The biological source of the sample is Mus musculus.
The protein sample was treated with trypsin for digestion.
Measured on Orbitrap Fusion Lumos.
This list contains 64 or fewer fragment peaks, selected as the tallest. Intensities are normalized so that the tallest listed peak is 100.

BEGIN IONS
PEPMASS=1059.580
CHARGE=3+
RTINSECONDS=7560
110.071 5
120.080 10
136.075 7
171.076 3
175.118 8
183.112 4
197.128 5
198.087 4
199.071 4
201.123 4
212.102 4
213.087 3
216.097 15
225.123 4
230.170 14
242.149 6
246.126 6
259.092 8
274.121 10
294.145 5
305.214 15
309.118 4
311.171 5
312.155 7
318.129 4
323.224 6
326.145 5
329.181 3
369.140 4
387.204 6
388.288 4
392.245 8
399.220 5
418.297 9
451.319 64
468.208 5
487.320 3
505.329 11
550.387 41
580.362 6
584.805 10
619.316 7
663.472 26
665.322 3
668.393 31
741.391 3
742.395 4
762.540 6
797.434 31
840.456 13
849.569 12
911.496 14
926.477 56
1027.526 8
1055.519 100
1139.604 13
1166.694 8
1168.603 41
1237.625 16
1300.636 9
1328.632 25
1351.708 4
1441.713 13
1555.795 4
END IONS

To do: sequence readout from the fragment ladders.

The precursor at m/z 1059.580 with charge 3+ has a neutral mass of 3175.718 Da.

y fragments, read from the C-terminus, starting with one water and one proton (19.018):
y1 451.319: +432.301 = K(+304.21)
y2 550.387: +99.068 = V
y3 663.472: +113.085 = L/I
y4 762.540: +99.068 = V
y5 849.569: +87.029 = S
y? 1166.694: +317.125 = a gap (could be M + W, in either order)
Spacing between the final y ion and MH+: 2010.03 = an unassigned stretch

Start at 1.007 (a proton) and follow the b series from the N-terminus:
b1 392.245: +391.238 = S with the terminal +304.21
b2 505.329: +113.084 = L/I
b3 668.393: +163.064 = Y
b4 797.434: +129.041 = E
b5 926.477: +129.043 = E
b6 1055.519: +129.042 = E
b7 1168.603: +113.084 = L/I
b8 1328.632: +160.029 = C(+57.02)
b9 1441.713: +113.081 = L/I

Across the two ladders, b 1441.713 to the complement of y 1166.694: 569.33 = an unassigned stretch

The steps fix [TMTpro]-SLYEEELC[Carbamidomethyl]L<gap 569.33><gap 317.125>SVLVK[TMTpro], where a mass stands for residues that they leave open. I and L are not distinguished.

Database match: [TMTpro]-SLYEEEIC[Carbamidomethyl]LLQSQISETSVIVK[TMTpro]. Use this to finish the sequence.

The gap of 569.33 is LQSQI, calculated 569.317.
The gap of 317.125 is SET, calculated 317.122.
Its calculated mass is 3175.718 Da, and the precursor gives 3175.718.

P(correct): 99%
Fragment annotation:
136.075  imm Y
183.112  internal IS-H2O
198.087  internal QS-H2O
201.123  internal IS
216.097  internal QS
242.149  internal LQ
246.126  internal IC[Carbamidomethyl]-CO
259.092  internal EE
274.121  internal IC[Carbamidomethyl]
305.214  tag ion
311.171  internal LQS-H2O
318.129  internal SET
329.181  internal LQS
387.204  internal IC[Carbamidomethyl]L
392.245  b1
451.319  y1
487.320  b2-H2O
505.329  b2
550.387  y2
663.472  y3
668.393  b3
762.540  y4
797.434  b4
849.569  y5
926.477  b5
1027.526  a6
1055.519  b6
1166.694  y8
1168.603  b7
1300.636  a8
1328.632  b8
1441.713  b9